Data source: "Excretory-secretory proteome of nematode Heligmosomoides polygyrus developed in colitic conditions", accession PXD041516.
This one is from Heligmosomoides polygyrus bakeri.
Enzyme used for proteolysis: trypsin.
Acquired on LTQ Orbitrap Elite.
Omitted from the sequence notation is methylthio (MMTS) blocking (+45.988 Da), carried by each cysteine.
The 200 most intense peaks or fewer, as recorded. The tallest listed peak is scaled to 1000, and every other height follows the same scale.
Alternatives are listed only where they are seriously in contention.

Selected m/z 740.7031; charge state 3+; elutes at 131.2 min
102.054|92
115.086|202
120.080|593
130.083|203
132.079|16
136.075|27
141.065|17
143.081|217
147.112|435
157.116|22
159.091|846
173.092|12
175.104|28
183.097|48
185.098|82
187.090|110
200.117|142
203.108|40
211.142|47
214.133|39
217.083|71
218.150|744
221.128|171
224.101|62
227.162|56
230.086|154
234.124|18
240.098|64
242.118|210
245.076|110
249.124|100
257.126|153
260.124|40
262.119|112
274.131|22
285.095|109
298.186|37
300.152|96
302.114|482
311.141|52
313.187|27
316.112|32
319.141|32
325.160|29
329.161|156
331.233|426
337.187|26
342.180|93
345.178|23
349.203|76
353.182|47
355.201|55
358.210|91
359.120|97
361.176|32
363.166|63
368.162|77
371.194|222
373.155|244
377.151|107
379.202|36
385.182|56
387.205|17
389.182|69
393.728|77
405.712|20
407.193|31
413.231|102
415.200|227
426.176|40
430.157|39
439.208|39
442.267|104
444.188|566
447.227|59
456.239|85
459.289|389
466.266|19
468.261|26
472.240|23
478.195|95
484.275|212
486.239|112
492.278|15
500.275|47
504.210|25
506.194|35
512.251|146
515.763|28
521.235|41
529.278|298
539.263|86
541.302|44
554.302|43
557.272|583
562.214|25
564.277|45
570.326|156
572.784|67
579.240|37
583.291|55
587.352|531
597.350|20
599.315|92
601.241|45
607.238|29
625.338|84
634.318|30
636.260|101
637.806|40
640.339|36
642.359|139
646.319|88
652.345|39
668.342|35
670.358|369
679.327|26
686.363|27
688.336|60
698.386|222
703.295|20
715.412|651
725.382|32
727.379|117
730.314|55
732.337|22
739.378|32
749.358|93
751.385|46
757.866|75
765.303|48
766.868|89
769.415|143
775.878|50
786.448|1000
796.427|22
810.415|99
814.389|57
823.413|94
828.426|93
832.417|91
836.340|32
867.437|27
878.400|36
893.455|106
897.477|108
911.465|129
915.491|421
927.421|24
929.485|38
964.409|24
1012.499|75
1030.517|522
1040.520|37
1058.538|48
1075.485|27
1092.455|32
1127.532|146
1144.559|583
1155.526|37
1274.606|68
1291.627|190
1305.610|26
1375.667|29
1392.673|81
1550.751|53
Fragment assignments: y1 +K 147.11, y2 +A 218.15, y3 +L 331.23, y4 +Q 459.29, y5 +Q 587.35, y6 +Q 715.41, y6 2+ 358.21, y7 +A 786.45, y7 2+ 393.73, y8 +E 915.49, y9 +D 1030.52, y9 2+ 515.76, y10 +N 1144.56, y10 2+ 572.78, y11 +F 1291.63, y11 2+ 646.32, y12 +T 1392.67, y14 +GT 1550.75, y14 2+ 775.88, y15 2+ +L 832.42, b2 +AA 143.08, b3 +W 329.16, b4 +D 444.19, b5 +L 557.27, b6 +L 670.36, b7 +G 727.38, b8 +T 828.43, b12 1305.61, y4-NH3 442.27, y5-NH3 570.33, y6-NH3 698.39, y7-NH3 769.42, y8-H2O 897.48, y9-H2O 1012.50, y10-NH3 1127.53, y10-NH3 2+ 564.28, y11-NH3 1274.61, y11-NH3 2+ 637.81, y12-NH3 2+ 688.34, y14-H2O 2+ 766.87, y15-H2O 2+ 823.41, b4-H2O 426.18, b5-H2O 539.26, b6-H2O 652.35, b8-H2O 810.42, b9-H2O 911.47, b10-H2O 1058.54, a2 115.09, a5 529.28, a6 642.36, internal DE-CO 217.08, internal TF-CO 221.13, internal FN-CO 234.12, internal DE 245.08, internal TF 249.12, internal QQ 257.13, internal GTT 260.12, internal FN 262.12, internal WD 302.11, internal QLA 313.19, internal DEA 316.11, internal NDE 359.12, internal TFN 363.17, internal QQQ 385.18, internal GTTF 407.19, internal WDL 415.20, internal NDEA 430.16, internal TFND 478.20, internal AWDL 486.24, Imm-E 102.05, Imm-F 120.08, Imm-W 159.09
Leading candidate: AAWDLLGTTFNDEAQQQLAK
Est. probability: 99%
Error: +0.7 ppm | Explained intensity: 73% | Bonds covered: 18 of 19 | Protein match: GLOBIN domain-containing protein (HPBE_LOCUS21819, A0A183GH14) | Protein positions: 154-173 | Species: Heligmosomoides polygyrus